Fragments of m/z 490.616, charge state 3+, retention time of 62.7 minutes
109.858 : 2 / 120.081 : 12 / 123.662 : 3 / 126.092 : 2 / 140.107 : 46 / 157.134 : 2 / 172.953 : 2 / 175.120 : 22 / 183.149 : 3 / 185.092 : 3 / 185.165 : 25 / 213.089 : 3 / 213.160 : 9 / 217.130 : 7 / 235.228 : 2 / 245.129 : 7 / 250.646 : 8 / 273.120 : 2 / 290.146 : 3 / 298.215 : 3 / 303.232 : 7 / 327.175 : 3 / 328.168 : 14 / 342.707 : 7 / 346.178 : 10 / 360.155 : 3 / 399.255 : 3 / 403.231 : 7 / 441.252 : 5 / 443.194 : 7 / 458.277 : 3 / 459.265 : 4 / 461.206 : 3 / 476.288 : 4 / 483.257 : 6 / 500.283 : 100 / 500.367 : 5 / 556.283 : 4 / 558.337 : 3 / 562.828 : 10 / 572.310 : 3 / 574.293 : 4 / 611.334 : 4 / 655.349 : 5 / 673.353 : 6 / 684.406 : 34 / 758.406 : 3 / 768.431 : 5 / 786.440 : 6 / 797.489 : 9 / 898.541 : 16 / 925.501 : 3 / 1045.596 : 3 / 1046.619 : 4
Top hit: VLDPFTIK[Propionyl]PLDR (90%)
PTMs: propionylation on K8
Elemental formula: C69H112N16O19
Theoretical neutral mass: 1468.8290 Da
Intensity explained: 71%
Bonds covered: 8 of 11
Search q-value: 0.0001
Source protein: Transketolase (TKT, P29401)
Precursor neutral mass: 1468.826 Da
Fragment ions: 175.120 is y1 | 290.146 is y2 | 403.231 is y3 | 500.283 is y4 | 250.646 is y4++ | 684.406 is y5 | 342.707 is y5++ | 797.489 is y6 | 898.541 is y7 | 213.160 is b2 | 572.310 is b5 | 673.353 is b6 | 786.440 is b7 | 273.120 is y2-NH3 | 483.257 is y4-NH3 | 562.828 is y9-H2O++ | 655.349 is b6-H2O | 768.431 is b7-H2O | 185.165 is a2 | 185.092 is DP-CO internal | 213.089 is DP internal | 245.129 is PF internal | 298.215 is IK[Propionyl] internal | 328.168 is PFT-H2O internal | 346.178 is PFT internal | 360.155 is DPF internal | 461.206 is DPFT internal | 120.081 is Imm-F

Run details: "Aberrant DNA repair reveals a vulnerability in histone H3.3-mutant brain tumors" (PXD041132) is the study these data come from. organism=Homo sapiens. The sample: strain: U2OS; material: cells (histone gel bands from total extract). Proteins were proteolysed with trypsin. The peptide ions were fragmented by HCD; the mass spectrometer was Q Exactive HF.